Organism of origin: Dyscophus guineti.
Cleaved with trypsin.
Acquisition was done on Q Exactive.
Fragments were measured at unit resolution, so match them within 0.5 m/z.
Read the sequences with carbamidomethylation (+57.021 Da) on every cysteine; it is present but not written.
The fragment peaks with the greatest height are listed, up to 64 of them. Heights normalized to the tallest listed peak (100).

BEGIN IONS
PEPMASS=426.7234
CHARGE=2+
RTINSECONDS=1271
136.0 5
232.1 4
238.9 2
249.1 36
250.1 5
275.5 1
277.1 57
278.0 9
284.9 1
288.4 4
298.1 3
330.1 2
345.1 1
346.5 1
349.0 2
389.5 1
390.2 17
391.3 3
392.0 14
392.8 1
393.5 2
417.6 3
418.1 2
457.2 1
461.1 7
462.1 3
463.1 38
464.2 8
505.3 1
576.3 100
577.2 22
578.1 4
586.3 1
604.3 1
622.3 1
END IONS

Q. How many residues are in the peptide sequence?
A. Residues: 7.

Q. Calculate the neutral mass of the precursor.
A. With 1.00728 as the proton mass, (m/z − 1.00728) × 2 = 851.432 Da.

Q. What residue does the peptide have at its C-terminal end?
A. The residue is arginine (R).

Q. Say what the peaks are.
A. 232.1 -> y2 | 392.0 -> y3 | 463.1 -> y4 | 576.3 -> y5 | 277.1 -> b2 | 390.2 -> b3 | 461.1 -> b4 | 249.1 -> a2 | 417.6 -> prec-H2O 2+ | 391.3 -> b3 isotope | 392.8 -> y3 isotope | 464.2 -> y4 isotope | 577.2 -> y5 isotope

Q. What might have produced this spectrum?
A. YLIACGR
Match confidence: very strong

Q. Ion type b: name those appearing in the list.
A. b2, b3 and b4.

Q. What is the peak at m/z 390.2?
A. Ion: b3. m/z: 390.2. Corresponds to the first 3 residues (YLI), charge 1+.

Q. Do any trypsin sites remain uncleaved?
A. There are none.